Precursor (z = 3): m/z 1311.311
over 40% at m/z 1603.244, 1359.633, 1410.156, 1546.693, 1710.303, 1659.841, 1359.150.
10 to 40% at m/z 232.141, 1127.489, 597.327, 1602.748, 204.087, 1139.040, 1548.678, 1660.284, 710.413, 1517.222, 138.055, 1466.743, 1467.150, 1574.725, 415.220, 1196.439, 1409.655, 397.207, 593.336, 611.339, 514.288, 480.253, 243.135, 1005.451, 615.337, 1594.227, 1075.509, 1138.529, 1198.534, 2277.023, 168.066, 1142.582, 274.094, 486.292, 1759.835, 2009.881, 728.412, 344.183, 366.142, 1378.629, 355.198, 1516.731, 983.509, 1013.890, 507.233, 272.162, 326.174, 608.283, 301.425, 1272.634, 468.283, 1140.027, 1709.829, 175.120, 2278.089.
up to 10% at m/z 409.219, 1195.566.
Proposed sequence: LETAVTIGDTITPAC[Carbamidomethyl]LPEAGYVLPHNAPC[Carbamidomethyl]YVTGW[Dioxidation]GR 40%
Precursor neutral mass: 3930.911 Da
Identified fragments:
175.120: y1
232.141: y2
243.135: b2
272.162: int(TAV)
326.174: b3-H2O
344.183: b3
397.207: b4-H2O
415.220: b4
486.292: a5
507.233: y4
514.288: b5
597.327: b6-H2O
608.283: y5
615.337: b6
710.413: b7-H2O
728.412: b7
983.509: b10-H2O
1127.489: y9
1138.529: y20 2+
1139.040: y20 2+ isotope
1198.534: y10
1359.150: y24 2+
1409.655: y25 2+
1410.156: y25 2+ isotope
1516.731: y27 2+
1517.222: y27 2+ isotope
1546.693: y13
1594.227: y29-NH3 2+
1602.748: y29 2+
1603.244: y29 2+ isotope
1709.829: y31 2+

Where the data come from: The sample originates from Danio rerio. The sample: material: gastrointestinal tract. The digest was prepared with trypsin. Run on Q Exactive HF, fragmented with HCD.